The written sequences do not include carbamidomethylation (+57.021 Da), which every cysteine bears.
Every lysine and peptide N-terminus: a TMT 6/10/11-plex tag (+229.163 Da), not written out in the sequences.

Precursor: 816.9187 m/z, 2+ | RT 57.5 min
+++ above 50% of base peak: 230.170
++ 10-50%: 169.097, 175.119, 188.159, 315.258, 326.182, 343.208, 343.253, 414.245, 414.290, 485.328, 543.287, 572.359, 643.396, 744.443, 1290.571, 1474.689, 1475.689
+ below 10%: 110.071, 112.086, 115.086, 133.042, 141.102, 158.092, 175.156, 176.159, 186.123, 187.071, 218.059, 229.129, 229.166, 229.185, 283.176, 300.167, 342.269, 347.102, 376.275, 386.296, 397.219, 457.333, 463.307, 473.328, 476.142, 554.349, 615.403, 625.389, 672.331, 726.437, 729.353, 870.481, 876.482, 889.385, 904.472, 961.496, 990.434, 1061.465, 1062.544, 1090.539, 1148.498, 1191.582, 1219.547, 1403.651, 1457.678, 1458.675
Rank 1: IAASATCGEEAPAR (probable)
Theoretical neutral mass: 1631.8140 Da; Error: +5.4 ppm; Bond coverage: 12 of 13; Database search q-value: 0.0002; Species: Homo sapiens; Stretches of unproven order: P12-A13
Fragment assignments: 230.170 -> tag ion; 414.245 -> y4; 343.253 -> b1; 315.258 -> a1; 414.290 -> b2; 326.182 -> y3-NH3; 175.119 -> y1; 1290.571 -> y13; 485.328 -> b3; 572.359 -> b4; 343.208 -> y3; 543.287 -> y5; 744.443 -> b6; 643.396 -> b5; 169.097 -> internal-AP; 141.102 -> internal-AP-CO; 347.102 -> internal-CGE; 1148.498 -> y11; 1090.539 -> b9; 397.219 -> y4-NH3; 229.129 -> y2-NH3; 133.042 -> Imm-C(cam); 158.092 -> y1-NH3; 990.434 -> y9; 961.496 -> b8; 1061.465 -> y10; 386.296 -> a2; 554.349 -> b4-H2O; 904.472 -> b7; 672.331 -> y6; 889.385 -> y8; 218.059 -> internal-CG; 112.086 -> Imm-R-NH3; 729.353 -> y7; 876.482 -> a7; 615.403 -> a5; 726.437 -> b6-H2O; 625.389 -> b5-H2O; 476.142 -> internal-CGEE; 1062.544 -> a9; 457.333 -> a3; 187.071 -> internal-GE

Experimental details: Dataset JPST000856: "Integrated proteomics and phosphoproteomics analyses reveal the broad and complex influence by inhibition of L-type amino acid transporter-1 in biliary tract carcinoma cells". Sample: Homo sapiens. Digestion was done with trypsin. Spectra from Q Exactive.